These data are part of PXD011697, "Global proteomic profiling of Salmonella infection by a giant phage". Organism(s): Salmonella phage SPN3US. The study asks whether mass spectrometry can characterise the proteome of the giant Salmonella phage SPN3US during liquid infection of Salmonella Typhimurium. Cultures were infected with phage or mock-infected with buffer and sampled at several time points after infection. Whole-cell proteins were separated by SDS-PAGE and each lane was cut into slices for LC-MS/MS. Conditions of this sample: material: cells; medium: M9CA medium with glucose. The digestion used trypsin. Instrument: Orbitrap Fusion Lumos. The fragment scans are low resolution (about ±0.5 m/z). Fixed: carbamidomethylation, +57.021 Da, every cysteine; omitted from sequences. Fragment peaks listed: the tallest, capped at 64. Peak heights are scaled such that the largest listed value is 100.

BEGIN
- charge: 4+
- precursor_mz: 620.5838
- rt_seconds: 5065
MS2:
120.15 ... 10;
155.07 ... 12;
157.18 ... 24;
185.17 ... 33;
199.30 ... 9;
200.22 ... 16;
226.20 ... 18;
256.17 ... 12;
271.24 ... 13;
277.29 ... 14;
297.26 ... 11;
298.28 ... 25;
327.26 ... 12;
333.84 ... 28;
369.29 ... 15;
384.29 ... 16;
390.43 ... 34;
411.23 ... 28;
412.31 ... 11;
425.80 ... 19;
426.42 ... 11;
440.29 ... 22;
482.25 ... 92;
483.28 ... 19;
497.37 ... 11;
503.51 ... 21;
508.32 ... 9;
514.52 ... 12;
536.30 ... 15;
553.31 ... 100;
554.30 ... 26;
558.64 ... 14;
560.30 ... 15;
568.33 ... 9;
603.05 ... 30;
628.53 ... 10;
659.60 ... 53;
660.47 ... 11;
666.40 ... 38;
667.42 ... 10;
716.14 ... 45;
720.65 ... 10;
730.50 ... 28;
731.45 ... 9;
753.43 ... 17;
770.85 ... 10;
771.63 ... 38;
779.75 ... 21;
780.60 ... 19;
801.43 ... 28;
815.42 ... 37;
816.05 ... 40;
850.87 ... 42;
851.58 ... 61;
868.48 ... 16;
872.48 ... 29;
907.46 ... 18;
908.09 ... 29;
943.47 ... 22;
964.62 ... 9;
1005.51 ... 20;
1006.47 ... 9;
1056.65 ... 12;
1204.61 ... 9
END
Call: (+26)-AGAANAALLAAQILAQHDAELHQR (0.85); alternatively something else (0.15)
Calculated monoisotopic mass: 2478.3092 Da; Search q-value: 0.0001; Observed mass: 2478.306 Da; Order not shown by the fragments: A1-G2, A7-L8, A11-Q12, A15-Q16, A19-L21, H22-R24
Peaks accounted for: 155.07 [b2], 157.18 [y1-H2O], 226.20 [b3], 277.29 [y4 2+ or b7 2+], 297.26 [b4], 390.43 [b9 2+], 411.23 [b5], 412.31 [b5 isotope], 440.29 [y3], 482.25 [b6], 483.28 [b6 isotope], 503.51 [y8 2+], 536.30 [b7-NH3 or y4-NH3], 553.31 [y4 or b7], 603.05 [y10 2+], 659.60 [y11 2+], 666.40 [b8], 667.42 [b8 isotope], 716.14 [y12 2+], 753.43 [y6], 815.42 [y14 2+], 850.87 [y15 2+], 868.48 [y7], 907.46 [y16 2+], 1005.51 [y8], 1006.47 [y8 isotope], 1204.61 [y10]